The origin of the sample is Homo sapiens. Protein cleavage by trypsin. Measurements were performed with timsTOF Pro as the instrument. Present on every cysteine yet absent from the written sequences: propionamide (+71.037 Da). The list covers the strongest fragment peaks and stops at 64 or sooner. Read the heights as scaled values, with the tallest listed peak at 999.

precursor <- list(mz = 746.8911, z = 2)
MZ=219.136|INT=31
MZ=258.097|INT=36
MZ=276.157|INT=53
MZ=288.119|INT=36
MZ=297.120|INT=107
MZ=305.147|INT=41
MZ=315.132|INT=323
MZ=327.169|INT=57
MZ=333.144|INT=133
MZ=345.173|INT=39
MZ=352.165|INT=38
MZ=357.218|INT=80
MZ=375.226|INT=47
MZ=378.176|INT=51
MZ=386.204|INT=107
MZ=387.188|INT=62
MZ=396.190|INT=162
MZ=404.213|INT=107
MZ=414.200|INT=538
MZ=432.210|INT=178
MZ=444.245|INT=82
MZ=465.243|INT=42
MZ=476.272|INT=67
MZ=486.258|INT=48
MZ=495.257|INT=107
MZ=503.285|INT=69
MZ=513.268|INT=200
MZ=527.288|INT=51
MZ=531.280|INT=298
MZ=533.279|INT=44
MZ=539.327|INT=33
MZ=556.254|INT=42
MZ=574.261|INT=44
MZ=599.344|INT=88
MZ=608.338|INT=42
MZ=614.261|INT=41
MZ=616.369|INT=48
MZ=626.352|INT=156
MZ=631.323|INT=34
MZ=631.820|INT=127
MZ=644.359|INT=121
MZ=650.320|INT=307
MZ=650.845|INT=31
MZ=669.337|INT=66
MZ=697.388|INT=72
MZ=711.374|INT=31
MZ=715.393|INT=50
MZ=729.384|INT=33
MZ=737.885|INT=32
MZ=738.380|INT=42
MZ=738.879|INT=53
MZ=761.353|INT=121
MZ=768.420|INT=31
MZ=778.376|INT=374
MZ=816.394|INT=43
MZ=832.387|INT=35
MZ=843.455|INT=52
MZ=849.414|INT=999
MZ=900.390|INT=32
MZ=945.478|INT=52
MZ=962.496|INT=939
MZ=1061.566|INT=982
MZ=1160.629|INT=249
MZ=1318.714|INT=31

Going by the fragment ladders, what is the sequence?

With a charge of 2+, the precursor at m/z 746.8911 amounts to 1491.768 Da as a neutral molecule.

y ions in order from the C-terminus, measured from water plus a proton (19.018):
y2 276.157: +257.139 = a gap, perhaps E + K, or R + T
y3 375.226: +99.069 = V
y4 476.272: +101.046 = T
y5 650.320: +174.048 = C(+71.04)
y6 778.376: +128.056 = Q
y7 849.414: +71.038 = A
y8 962.496: +113.082 = L/I
y9 1061.566: +99.070 = V
y10 1160.629: +99.063 = V
y12 1318.714: +158.085 = a gap, perhaps A + S, or G + T
Remaining mass between the last y ion and MH+: 174.06 = perhaps C(+71.04), or S + S

In the b series, reading runs from the N-terminus and begins at a proton (1.007):
b? 333.144: +332.137 = an open gap
b? 432.210: +99.066 = V
b? 531.280: +99.070 = V
b? 644.359: +113.079 = L/I
b? 715.393: +71.034 = A
b? 843.455: +128.062 = Q

From these steps alone: <gap 174.06><gap 158.085>VVLAQCTV<gap 257.139>. L stands for leucine or isoleucine, which have the same mass.

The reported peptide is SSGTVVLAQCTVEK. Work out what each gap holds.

The gap of 174.06 is SS, calculated 174.064.
The gap of 158.085 is GT, calculated 158.069.
The gap of 257.139 is EK, calculated 257.138.
The peptide's calculated mass is 1491.760 Da.

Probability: 0.99
What each peak is:
ion	m/z
y2	276.157
a4	305.147
b4-H2O	315.132
b4	333.144
y3-H2O	357.218
y3	375.226
a5	404.213
b5-H2O	414.200
b5	432.210
y4	476.272
a6	503.285
b6-H2O	513.268
b6	531.280
a7	616.369
b7-H2O	626.352
b7	644.359
y5	650.320
y12-H2O^2	650.845
b8-H2O	697.388
b8	715.393
p-H2O^2	737.885
p-NH3^2	738.380
p-NH3^2+i	738.879
y6-NH3	761.353
y6	778.376
y7-NH3	832.387
b9	843.455
y7	849.414
y8-NH3	945.478
y8	962.496
y9	1061.566
y10	1160.629
y12	1318.714